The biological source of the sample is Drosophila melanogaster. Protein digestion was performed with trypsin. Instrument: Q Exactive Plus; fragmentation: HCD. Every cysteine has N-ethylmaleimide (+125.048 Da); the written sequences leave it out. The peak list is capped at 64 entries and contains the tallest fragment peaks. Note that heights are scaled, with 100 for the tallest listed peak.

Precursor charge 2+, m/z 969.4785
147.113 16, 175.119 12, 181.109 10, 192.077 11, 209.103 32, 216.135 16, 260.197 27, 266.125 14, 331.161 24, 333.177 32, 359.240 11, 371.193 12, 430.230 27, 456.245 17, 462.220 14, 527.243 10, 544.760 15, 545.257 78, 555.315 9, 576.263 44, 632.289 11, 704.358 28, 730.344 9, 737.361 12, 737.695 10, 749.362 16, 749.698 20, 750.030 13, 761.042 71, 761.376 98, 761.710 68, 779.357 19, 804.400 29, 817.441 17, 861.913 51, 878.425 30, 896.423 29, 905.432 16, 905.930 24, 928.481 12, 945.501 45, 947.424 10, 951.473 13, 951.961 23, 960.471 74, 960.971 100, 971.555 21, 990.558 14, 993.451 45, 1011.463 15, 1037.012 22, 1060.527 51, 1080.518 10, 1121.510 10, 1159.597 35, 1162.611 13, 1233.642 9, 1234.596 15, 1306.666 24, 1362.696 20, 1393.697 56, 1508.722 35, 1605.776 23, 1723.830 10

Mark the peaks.
960.971	precursor-NH3 2+
545.257	b5
960.471	precursor-H2O 2+
1393.697	y12
861.913	y15 2+
1060.527	y9
993.451	b9
945.501	y8
576.263	y5
1508.722	y13
1159.597	y10
333.177	y3
878.425	b8
804.400	y14 2+
896.423	b16 2+
704.358	y6
430.230	b4
331.161	b3
1306.666	y11
1605.776	b14
1362.696	b12
779.357	b7
456.245	internal-VDQL
817.441	y7
147.113	y1
216.135	b2
1234.596	b11
462.220	y4
928.481	y8-NH3
632.289	b6
1121.510	b10
527.243	b5-H2O

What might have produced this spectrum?
SKDVDSFVDQLKNEGEK
Confidence in the match: confident, 99%

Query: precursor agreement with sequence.
The error is +2.4 ppm, given a calculated m/z of 969.4762.

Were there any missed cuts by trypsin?
2, namely after K2 and K12.

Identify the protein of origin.
Coatomer subunit delta (deltaCOP, Q9W555), residues 242 to 258 (other genes whose proteins hold it: 1).

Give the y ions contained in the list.
y1, y3, y4, y5, y6, y7, y8, y9, y10, y11, y12, y13, y14 and y15.